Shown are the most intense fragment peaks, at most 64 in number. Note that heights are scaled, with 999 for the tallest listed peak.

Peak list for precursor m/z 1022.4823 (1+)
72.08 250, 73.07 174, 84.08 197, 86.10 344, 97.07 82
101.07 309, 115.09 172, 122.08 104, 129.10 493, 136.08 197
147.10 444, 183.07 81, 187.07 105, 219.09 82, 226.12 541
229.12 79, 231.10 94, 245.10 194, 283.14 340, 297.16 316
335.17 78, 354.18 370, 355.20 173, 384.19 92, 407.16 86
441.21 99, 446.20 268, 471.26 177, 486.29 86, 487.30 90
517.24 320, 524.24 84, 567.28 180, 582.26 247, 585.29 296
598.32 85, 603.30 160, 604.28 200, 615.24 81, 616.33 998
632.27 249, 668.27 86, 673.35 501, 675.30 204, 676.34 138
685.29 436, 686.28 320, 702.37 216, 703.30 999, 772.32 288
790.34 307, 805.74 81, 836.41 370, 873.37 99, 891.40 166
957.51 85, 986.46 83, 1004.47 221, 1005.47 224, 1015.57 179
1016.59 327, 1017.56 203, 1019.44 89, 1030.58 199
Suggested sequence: GEYGPQASTL [99%]
Modifications: none | Mass error: +3.3 ppm | Cleavages seen: 7 of 9 | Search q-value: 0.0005 | Species: Homo sapiens
Assignments: y6 (616.33) | y7 (673.35) | y8 (836.41) | b2 (187.07) | b4 (407.16) | b6 (632.27) | b7 (703.30) | b8 (790.34) | b9 (891.40) | y6-H2O (598.32) | b6-NH3 (615.24) | b7-H2O (685.29) | b7-NH3 (686.28) | b8-H2O (772.32) | b9-H2O (873.37) | a6 (604.28) | prec-H2O (1004.47) | internal GPQ (283.14) | internal PQA (297.16) | internal GPQA (354.18) | internal PQAS (384.19) | internal YGPQ (446.20) | imm L/I (86.10) | imm Q (101.07) | imm Y (136.08) | prec-H2O 13C (1005.47)

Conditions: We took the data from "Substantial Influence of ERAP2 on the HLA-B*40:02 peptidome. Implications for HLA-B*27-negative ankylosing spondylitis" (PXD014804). The analysed material came from Homo sapiens. Experimental condition: strain: HMy2.C1R transfected with HLA-B*40:02; material: B lymphoblastoid cells; extract: HLA class I-bound peptides (W6/32 immunoaffinity, acid elution). Which protease was used? None; the peptides were measured undigested. Fragmentation: HCD; instrument: Q Exactive.